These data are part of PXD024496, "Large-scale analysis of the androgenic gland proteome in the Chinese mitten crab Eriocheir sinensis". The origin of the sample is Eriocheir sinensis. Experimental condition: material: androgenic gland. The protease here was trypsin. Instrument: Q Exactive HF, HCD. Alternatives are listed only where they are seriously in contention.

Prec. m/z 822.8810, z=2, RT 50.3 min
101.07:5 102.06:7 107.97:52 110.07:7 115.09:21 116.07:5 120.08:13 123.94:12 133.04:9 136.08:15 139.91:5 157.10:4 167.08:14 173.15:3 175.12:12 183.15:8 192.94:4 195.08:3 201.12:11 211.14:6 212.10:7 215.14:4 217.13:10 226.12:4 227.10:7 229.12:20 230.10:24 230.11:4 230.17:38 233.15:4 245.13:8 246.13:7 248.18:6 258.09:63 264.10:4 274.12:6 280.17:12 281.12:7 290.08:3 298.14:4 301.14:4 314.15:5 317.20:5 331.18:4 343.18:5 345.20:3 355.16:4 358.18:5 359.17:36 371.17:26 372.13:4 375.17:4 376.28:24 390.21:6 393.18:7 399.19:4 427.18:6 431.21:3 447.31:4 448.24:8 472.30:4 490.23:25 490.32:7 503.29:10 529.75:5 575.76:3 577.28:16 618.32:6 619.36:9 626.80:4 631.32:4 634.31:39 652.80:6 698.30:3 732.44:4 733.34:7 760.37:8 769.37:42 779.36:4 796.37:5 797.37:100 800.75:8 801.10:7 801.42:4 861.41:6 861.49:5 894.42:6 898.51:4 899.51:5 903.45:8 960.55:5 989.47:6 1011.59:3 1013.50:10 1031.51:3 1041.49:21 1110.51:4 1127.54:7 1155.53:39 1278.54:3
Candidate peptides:
* [TMT6plex]-SMEGYPFNPC[Carbamidomethyl]LT, probability 99%
Chemical formula: C70[13C]4H110N15[15N]O22S2
Calculated monoisotopic mass: 1643.7527 Da
Cleavages seen: 10 of 11
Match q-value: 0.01
Neutral mass: 1643.747 Da
Order taken from the database: L11-T12
Fragment assignments: y1-H2O (102.06), F immonium (120.08), C(cam) immonium (133.04), Y immonium (136.08), y2-H2O (215.14), intact tag (230.17), y2 (233.15), b1 (317.20), internal-PFN (359.17), internal-PC[Carbamidomethyl]L (371.17), internal-NPC[Carbamidomethyl] (372.13), y3-H2O (375.17), y3 (393.18), b2 (448.24), y4 (490.23), b3 (577.28), b4 (634.31), a5 (769.37), b5-H2O (779.36), b5 (797.37), b6 (894.42), a7 (1013.50), b7 (1041.49), a8 (1127.54), b8 (1155.53)